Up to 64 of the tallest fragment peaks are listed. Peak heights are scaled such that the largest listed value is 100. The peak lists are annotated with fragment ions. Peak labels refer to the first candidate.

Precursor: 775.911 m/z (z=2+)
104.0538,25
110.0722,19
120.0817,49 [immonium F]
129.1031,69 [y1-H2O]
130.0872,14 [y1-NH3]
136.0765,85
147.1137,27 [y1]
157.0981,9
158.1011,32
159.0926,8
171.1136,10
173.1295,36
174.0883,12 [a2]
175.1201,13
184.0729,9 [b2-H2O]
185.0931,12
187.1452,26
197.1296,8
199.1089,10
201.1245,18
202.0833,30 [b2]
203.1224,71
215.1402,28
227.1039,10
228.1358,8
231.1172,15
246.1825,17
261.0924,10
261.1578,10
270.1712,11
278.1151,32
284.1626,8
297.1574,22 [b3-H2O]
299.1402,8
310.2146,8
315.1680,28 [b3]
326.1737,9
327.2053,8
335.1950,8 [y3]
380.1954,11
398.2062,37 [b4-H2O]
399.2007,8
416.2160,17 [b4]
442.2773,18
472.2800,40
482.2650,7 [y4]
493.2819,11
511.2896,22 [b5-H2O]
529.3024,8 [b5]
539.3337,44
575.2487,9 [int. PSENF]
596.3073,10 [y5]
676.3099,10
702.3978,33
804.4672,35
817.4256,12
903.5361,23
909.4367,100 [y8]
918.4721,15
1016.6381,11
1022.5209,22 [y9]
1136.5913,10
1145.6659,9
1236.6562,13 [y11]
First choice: NSITLIPSENFTSK [99%]
Molecular formula: C68H111N17O24 | Monoisotopic mass: 1549.7988 Da | Cleavages seen: 9 of 13

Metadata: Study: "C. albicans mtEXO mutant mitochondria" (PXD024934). The sample was sourced from Candida albicans. Digestion of the proteins employed trypsin. Fragmentation was carried out by HCD, with LTQ Orbitrap Elite as the instrument.